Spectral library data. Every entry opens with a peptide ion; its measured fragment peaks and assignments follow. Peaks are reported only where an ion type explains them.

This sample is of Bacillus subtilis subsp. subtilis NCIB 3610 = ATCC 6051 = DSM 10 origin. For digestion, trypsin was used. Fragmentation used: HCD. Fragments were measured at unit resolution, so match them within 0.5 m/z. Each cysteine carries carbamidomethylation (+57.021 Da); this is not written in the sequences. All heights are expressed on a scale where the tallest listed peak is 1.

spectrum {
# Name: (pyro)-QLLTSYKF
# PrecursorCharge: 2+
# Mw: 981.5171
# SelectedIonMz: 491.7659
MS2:
- peak(817.36, 0.27) = b(7)
- peak(758.27, 0.16) = y(6)
- peak(689.26, 0.46) = b(6)
- peak(646.19, 0.24) = y(5) M+1
- peak(645.22, 0.67) = y(5)
- peak(545.18, 0.18) = y(4) M+1
- peak(544.17, 0.51) = y(4)
- peak(482.96, 0.77) = precursor-H2O++
- peak(458.19, 0.13) = y(3) M+1
- peak(457.15, 0.33) = y(3)
- peak(439.25, 0.45) = b(4) or y(3)-H2O
- peak(421.22, 0.44) = b(4)-H2O
- peak(370.93, 0.10) = y(6)-H2O++
- peak(338.17, 0.62) = b(3)
- peak(310.18, 0.17) = a(3)
- peak(294.19, 1.00) = y(2)
}
Est. probability: 0.99

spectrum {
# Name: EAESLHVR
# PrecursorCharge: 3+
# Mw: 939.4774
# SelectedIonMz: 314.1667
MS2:
- peak(740.43, 0.02) = y(6)
- peak(612.27, 0.07) = y(5) M+1
- peak(611.26, 0.21) = y(5)
- peak(525.24, 0.05) = y(4) M+1
- peak(524.25, 0.18) = y(4)
- peak(412.20, 0.20) = y(3) M+1
- peak(411.18, 1.00) = y(3)
- peak(394.19, 0.08) = y(3)-NH3
- peak(361.80, 0.79) = y(6)-H2O++
- peak(306.36, 0.30) = y(5)++
- peak(274.15, 0.72) = y(2)
- peak(262.85, 0.24) = y(4)++
- peak(206.16, 0.85) = y(3)++
- peak(201.12, 0.07) = b(2)
}
Est. probability: 0.99

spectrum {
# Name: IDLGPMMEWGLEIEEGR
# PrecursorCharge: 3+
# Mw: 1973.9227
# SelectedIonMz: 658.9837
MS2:
- peak(1130.37, 0.21) = b(10)
- peak(1088.51, 0.27) = y(9)
- peak(903.44, 0.23) = y(8) M+1
- peak(902.37, 0.61) = y(8)
- peak(732.25, 1.00) = y(6)
- peak(714.30, 0.19) = y(6)-H2O
- peak(627.11, 0.19) = b(6)
- peak(604.05, 0.17) = y(5) M+1
- peak(603.17, 0.99) = y(5)
- peak(545.07, 0.18) = y(9)++
- peak(490.22, 0.65) = y(4)
- peak(399.24, 0.20) = b(4)
- peak(361.19, 0.38) = y(3)
- peak(342.21, 0.20) = b(3)
- peak(232.09, 0.41) = y(2)
- peak(229.17, 0.33) = b(2)
}
Est. probability: 0.99